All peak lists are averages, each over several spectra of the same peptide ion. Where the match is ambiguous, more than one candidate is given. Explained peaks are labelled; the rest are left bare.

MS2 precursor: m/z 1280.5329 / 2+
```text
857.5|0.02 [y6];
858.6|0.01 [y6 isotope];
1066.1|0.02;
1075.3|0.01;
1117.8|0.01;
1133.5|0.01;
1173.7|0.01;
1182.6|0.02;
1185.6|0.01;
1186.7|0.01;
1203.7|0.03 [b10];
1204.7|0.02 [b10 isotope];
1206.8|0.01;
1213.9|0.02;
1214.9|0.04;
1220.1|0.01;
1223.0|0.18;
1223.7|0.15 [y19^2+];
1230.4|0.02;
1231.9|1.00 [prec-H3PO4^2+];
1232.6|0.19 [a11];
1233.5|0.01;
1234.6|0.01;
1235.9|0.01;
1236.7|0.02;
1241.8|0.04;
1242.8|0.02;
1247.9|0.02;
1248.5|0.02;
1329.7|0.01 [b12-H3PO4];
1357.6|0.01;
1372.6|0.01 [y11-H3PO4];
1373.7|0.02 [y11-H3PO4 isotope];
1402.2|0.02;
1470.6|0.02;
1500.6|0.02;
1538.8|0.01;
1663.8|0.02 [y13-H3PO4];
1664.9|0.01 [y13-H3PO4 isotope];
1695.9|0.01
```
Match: NNINDEVYKLGS(+79.97)FEYEEEC(+57.02)K
Est. probability: 90%
Modified residues: phosphorylation on S12 and carbamidomethylation on C19
Molecular formula: C107H159N26O43PS
Monoisotopic mass: 2559.0513 Da
Intensity explained: 71%
Bonds covered: 3 of 19
Residues whose order the peaks leave open: N2-L10, G11-E14, Y15-K20

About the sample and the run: The material is from Plasmodium falciparum. Fragmentation was carried out by CID. Fragments were measured at unit resolution, so match them within 0.5 m/z.